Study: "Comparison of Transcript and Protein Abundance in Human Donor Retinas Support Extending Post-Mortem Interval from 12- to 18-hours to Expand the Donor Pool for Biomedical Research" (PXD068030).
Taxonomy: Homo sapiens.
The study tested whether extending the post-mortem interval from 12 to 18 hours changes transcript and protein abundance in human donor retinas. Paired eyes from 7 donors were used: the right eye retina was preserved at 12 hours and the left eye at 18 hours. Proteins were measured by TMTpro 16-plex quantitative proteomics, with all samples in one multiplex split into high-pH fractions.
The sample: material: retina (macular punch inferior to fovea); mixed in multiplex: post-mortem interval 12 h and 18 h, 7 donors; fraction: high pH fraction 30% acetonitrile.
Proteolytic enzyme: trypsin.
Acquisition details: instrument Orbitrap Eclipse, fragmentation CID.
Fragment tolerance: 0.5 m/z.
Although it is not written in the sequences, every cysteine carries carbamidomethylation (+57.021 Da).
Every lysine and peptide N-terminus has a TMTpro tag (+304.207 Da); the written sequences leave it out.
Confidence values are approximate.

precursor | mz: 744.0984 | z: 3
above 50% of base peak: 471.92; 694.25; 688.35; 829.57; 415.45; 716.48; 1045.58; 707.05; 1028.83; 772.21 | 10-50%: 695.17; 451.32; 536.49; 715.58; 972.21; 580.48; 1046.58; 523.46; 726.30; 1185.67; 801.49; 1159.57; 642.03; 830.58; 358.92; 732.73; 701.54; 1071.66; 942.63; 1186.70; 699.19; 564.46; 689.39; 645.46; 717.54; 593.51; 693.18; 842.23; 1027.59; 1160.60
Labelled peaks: {"y4^2": 415.45, "y1": 451.32, "y5^2": 471.92, "y6^2": 536.49, "y2": 564.46, "b7^2": 580.48, "y3 or b9^2": 701.54, "y4": 829.57, "y4 M+1": 830.58, "y5": 942.63, "y6": 1071.66, "b7": 1159.57, "b7 M+1": 1160.60}
What it could be:
1) LIQDQQEQ(deam)IQHLK [0.60]
2) LIQDQQEQIQHLK as its M+1 isotope [0.25]
The 1 Da shift has two readings: isotope or deamidation.
Protein: DNA repair protein RAD50 (RAD50, Q92878); Location: 852-864; Organism: Homo sapiens; Precursor neutral mass: 2229.273 Da